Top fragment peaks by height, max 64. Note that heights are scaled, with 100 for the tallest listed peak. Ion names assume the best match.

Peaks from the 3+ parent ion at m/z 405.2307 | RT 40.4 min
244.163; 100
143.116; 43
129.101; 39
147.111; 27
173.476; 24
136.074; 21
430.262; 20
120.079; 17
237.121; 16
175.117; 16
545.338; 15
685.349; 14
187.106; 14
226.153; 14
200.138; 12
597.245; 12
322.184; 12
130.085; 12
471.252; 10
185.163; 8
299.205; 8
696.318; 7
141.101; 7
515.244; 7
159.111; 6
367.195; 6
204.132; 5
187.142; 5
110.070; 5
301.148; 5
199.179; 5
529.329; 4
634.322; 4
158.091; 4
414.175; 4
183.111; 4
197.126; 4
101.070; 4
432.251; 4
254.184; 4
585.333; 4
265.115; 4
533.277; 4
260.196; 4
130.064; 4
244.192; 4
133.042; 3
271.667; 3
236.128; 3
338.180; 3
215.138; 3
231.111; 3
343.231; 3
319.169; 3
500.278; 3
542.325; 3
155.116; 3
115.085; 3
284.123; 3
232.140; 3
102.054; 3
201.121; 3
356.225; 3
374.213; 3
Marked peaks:
- y(2), 244.16
- a(1), 143.12
- y(1)-H2O, 129.10
- y(1), 147.11
- y(4), 430.26
- b(6), 685.35
- int VS, 187.11
- y(2)-H2O, 226.15
- y(1)-NH3, 130.09
- b(4), 471.25
- b(2), 299.21
- b(2)-H2O^2, 141.10
- int VS-CO, 159.11
- int KGD, 301.15
- y(5), 529.33
- int VP, 197.13
- b(4)^2, 236.13
- y(3), 343.23
- b(3), 356.23
First choice: [Carbamidomethyl]-LKGDVDVSVPK
Match confidence: 70%
Could also be: n/a

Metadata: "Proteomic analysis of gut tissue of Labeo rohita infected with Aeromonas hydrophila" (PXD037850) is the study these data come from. In terms of species, the sample is from Labeo rohita. Recorded for this sample: material: intestine tissue; treatment: vehicle (PBS injection); time: 48 hours post infection. Digestion: trypsin. Instrument and fragmentation method: Orbitrap Fusion, HCD.